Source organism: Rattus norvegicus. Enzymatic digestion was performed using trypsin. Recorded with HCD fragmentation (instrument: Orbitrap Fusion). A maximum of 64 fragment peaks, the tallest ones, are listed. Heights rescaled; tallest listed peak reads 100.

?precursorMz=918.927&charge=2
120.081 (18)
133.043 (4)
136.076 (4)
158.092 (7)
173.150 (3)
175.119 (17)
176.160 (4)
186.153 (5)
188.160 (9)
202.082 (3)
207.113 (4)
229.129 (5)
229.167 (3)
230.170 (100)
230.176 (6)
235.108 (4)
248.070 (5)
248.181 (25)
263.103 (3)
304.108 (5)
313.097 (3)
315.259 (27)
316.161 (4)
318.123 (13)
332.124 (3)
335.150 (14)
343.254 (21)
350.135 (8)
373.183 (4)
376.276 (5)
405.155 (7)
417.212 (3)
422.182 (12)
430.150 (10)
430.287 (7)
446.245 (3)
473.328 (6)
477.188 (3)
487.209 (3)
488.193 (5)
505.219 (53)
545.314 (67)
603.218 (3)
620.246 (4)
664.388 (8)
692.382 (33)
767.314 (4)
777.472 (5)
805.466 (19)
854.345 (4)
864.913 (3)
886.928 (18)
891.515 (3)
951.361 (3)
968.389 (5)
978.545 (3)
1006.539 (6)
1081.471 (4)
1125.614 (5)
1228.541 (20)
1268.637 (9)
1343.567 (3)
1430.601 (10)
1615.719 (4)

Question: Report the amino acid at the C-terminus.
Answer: Arginine, symbol R.

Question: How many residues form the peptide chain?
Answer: Number of residues: 13.

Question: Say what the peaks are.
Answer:
- 175.119: y(1)
- 335.150: y(2)
- 422.182: y(3)
- 343.254: b(1)
- 430.287: b(2)
- 545.314: b(3)
- 692.382: b(4)
- 805.466: b(5)
- 1006.539: b(7)
- 1268.637: b(9)
- 158.092: y(1)-NH3
- 318.123: y(2)-NH3
- 405.155: y(3)-NH3
- 505.219: y(4)-CH4SO
- 620.246: y(5)-CH4SO
- 767.314: y(6)-CH4SO
- 854.345: y(7)-CH4SO
- 968.389: y(8)-CH4SO
- 1081.471: y(9)-CH4SO
- 1228.541: y(10)-CH4SO
- 1343.567: y(11)-CH4SO
- 1430.601: y(12)-CH4SO
- 315.259: a(1)
- 664.388: a(4)
- 777.472: a(5)
- 978.545: a(7)
- 886.928: precursor-CH4SO++
- 202.082: internal-NS
- 207.113: internal-SF-CO
- 235.108: internal-SF
- 248.070: internal-SC(cam)
- 263.103: internal-DF
- 332.124: internal-SDF-H2O
- 350.135: internal-SDF
- 120.081: imm. F
- 133.043: imm. C(cam)
- 230.170: tag ion

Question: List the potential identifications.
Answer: (tmt)-ISDFLNSFDM(ox)SC(cam)R
P(correct): 99%